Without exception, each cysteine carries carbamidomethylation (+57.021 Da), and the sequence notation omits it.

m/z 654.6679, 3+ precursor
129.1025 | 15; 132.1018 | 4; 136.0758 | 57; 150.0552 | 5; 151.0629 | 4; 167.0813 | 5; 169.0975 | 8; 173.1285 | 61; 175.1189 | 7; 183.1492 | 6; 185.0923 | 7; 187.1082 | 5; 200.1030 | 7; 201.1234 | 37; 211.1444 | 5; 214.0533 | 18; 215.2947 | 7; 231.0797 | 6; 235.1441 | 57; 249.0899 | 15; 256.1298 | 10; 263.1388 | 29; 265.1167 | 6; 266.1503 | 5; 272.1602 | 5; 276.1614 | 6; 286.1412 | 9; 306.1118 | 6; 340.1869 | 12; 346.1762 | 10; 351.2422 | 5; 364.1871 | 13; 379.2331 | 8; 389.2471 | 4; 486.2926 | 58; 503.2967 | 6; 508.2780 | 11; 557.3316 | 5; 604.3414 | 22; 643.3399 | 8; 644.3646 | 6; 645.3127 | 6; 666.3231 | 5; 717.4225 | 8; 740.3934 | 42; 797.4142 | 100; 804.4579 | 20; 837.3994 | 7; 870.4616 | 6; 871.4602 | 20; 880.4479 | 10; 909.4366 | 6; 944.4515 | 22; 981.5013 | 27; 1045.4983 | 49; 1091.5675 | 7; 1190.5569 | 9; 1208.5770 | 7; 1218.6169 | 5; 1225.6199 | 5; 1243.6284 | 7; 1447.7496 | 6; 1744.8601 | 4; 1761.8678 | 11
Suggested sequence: SLAQDTKNDGQSITNITR, 99%
Monoisotopic mass: 1960.9814 Da
Precursor error: +0.2 ppm
Share of listed intensity explained: 25%
Bonds covered: 10 of 17
Precursor neutral mass: 1960.982 Da
Identified fragments:
- 175.1189: y1
- 389.2471: y3
- 503.2967: y4
- 604.3414: y5
- 717.4225: y6
- 804.4579: y7
- 1218.6169: y11
- 1447.7496: y13
- 1761.8678: y16
- 201.1234: b2
- 272.1602: b3
- 837.3994: y15-NH3²⁺
- 1744.8601: y16-NH3
- 364.1871: b7-NH3²⁺
- 173.1285: a2
- 981.5013: p²⁺

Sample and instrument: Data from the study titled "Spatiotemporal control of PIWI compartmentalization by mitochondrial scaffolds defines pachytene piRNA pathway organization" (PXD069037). Taxonomy: Mus musculus. The study asks how the mitochondrial scaffold protein ASZ1 organises pachytene piRNA biogenesis. ASZ1 was immunoprecipitated from adult wild-type mouse testes, with rabbit IgG as the control, and co-purifying proteins were identified by mass spectrometry. Conditions of this sample: material: testis; genotype: wild type; time: adult; extract: immunoprecipitate. Proteins were digested with trypsin. Acquired on Q Exactive. Fragment m/z values are singly charged equivalents where a charge could be assigned, and as recorded otherwise.